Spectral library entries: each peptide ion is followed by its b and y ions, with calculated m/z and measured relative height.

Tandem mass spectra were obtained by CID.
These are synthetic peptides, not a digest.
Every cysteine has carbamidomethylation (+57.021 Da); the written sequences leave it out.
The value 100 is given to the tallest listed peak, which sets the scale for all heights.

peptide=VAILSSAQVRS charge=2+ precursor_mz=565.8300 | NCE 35
171.113 4 b2
262.151 22 y2
284.197 31 b3
361.219 20 y3
367.693 2 y7^2
397.281 28 b4
424.235 5 y8^2
480.777 29 y9^2
484.313 15 b5
489.278 23 y4
513.309 100 b10^2
516.296 3 y10^2
560.315 7 y5
571.345 2 b6
642.382 9 b7
647.347 37 y6
734.379 90 y7
770.441 15 b8
847.463 41 y8
869.509 21 b9
960.547 12 y9
1031.584 1 y10

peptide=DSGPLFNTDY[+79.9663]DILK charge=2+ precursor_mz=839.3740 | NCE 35
260.197 5 y2
357.140 5 b4
373.281 4 y3
470.225 13 b5
474.209 6 y7^2
488.308 5 y4
531.231 3 y8^2
604.765 5 y9^2
617.293 32 b6
661.307 2 y10^2
709.834 62 y11^2
731.338 18 y5
738.345 67 y12^2
781.861 25 y13^2
846.365 3 y6
947.412 39 y7
1061.455 100 y8
1190.440 9 b10
1208.523 62 y9
1305.467 6 b11
1321.608 4 y10
1418.660 6 y11
1475.682 1 y12
1531.635 4 b13

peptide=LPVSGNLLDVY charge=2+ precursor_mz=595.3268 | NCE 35
182.081 22 y1
211.144 3 b2
281.150 10 y2
310.213 7 b3
396.177 11 y3
397.245 3 b4
454.266 2 b5
509.261 6 y4
568.309 10 b6
622.345 5 y5
681.393 11 b7
794.477 18 b8
880.441 9 y8
909.504 44 b9
1008.572 100 b10

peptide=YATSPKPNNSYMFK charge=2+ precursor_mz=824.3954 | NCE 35
294.181 12 y2
336.155 2 b3
423.187 3 b4
425.222 11 y3
500.731 2 y8^2
530.757 4 b10^2
564.779 7 y9^2
588.285 7 y4
612.288 5 b11^2
613.305 25 y10^2
648.335 9 b6
656.821 19 y11^2
675.317 6 y5
677.808 4 b12^2
707.345 37 y12^2
742.864 16 y13^2
745.388 2 b7
751.343 2 b13^2
789.360 5 y6
859.431 2 b8
903.403 3 y7
973.474 6 b9
1000.456 100 y8
1060.506 10 b10
1128.551 9 y9
1223.569 21 b11
1225.603 76 y10
1312.635 10 y11
1354.610 43 b12
1413.683 6 y12
1484.720 3 y13
1501.678 21 b13

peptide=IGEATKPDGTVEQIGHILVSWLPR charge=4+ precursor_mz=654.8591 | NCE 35
272.172 16 y2
286.171 4 y4^2
300.155 5 b3
329.687 12 y5^2
371.193 5 b4
379.221 7 y6^2
385.256 36 y3
472.240 4 b5
485.746 2 b10^2
516.628 2 y13^3
535.280 4 b11^2
545.278 11 b16^3
549.651 4 y14^3
560.835 4 y9^2
571.335 39 y4
583.333 27 y15^3
589.346 20 y10^2
599.801 7 b12^2
600.335 9 b6
620.667 23 b18^3
640.683 5 y17^3
645.888 14 y11^2
658.367 4 y5
663.830 2 b13^2
673.034 4 y18^3
682.700 30 b20^3
709.917 21 y12^2
715.732 11 y19^3
720.372 5 b14^2
744.727 5 b21^3
749.415 23 y20^3
757.436 36 y6
773.094 84 y21^3
774.438 100 y13^2
782.422 21 b22^3
812.415 4 b8
816.108 100 y22^3
817.413 80 b16^2
823.972 16 y14^2
835.115 89 y23^3
869.436 2 b9
870.520 12 y7
874.496 80 y15^2
903.007 7 y16^2
930.497 82 b18^2
970.484 9 b10
980.031 46 b19^2
983.604 2 y8
1009.047 14 y18^2
1023.547 14 b20^2
1069.552 4 b11
1116.587 7 b21^2

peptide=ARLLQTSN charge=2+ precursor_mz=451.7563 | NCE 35
133.061 13 y1
220.093 14 y2
228.146 13 b2
291.690 1 b5^2
321.140 57 y3
341.230 13 b3
342.214 3 b6^2
385.730 31 b7^2
416.238 8 y7^2
562.283 3 y5
582.372 86 b5
675.367 14 y6
683.420 35 b6
770.452 100 b7